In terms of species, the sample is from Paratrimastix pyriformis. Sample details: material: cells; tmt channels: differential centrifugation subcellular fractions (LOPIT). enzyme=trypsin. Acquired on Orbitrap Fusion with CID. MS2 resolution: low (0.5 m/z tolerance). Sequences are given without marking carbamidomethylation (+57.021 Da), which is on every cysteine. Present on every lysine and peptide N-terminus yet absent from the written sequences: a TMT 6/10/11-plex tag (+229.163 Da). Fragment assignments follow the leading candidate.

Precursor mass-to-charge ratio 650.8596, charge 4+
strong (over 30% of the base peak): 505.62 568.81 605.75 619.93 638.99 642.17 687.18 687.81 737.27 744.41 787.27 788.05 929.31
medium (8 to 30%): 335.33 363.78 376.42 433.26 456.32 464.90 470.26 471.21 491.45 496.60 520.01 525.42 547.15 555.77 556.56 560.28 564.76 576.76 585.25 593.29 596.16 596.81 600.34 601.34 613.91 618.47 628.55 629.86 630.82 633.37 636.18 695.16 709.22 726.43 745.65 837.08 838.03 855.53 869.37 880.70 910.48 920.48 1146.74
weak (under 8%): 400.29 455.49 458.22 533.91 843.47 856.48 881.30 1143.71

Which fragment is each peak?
{"400.29": "b2", "471.21": "b3", "560.28": "y4", "600.34": "b4", "619.93": "y16³⁺", "638.99": "y17³⁺", "687.81": "y11²⁺", "726.43": "b6-H2O", "737.27": "y12²⁺", "744.41": "b6", "787.27": "y13²⁺", "837.08": "y14²⁺", "855.53": "y7", "880.70": "y15²⁺", "910.48": "b8-H2O", "929.31": "y16²⁺"}

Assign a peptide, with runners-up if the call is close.
GLAESGPSVTVNFTRPVVFTHR
Confidence: 0.99